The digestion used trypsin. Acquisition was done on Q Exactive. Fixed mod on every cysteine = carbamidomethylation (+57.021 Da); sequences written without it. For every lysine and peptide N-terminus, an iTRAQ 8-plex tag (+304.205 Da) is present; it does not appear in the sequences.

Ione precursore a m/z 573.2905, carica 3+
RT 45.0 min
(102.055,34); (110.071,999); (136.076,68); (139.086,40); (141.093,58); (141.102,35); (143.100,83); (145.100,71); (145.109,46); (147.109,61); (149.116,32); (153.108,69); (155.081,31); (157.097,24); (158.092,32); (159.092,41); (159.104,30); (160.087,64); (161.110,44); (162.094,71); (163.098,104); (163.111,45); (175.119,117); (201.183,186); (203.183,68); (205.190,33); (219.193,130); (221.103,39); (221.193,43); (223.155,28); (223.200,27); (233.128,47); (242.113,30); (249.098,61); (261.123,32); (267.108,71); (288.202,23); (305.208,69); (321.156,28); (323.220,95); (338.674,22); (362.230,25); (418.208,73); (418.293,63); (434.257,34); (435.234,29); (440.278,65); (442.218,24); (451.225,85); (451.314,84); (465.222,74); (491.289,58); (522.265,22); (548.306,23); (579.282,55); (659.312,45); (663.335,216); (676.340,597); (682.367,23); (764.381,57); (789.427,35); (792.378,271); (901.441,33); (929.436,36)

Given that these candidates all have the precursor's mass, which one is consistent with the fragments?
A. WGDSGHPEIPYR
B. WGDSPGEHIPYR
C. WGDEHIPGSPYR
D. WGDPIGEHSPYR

C, that is, WGDEHIPGSPYR.

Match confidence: 99%
Peaks accounted for: 102.06 immonium E, 110.07 immonium H, 136.08 immonium Y, 155.08 internal PG, 158.09 y1-17, 159.09 immonium W, 175.12 y1, 233.13 internal PY-28, 242.11 internal PGS, 249.10 internal EH-18, 261.12 internal PY, 267.11 internal EH, 305.21 whole tag, 321.16 y2-17, 338.67 y6^2, 418.21 y3-17, 435.23 y3, 465.22 b5^2, 491.29 b1, 522.27 y4, 548.31 b2, 579.28 y5, 659.31 y6-17, 663.34 b3, 676.34 y6, 764.38 a4, 789.43 y7, 792.38 b4, 901.44 a5, 929.44 b5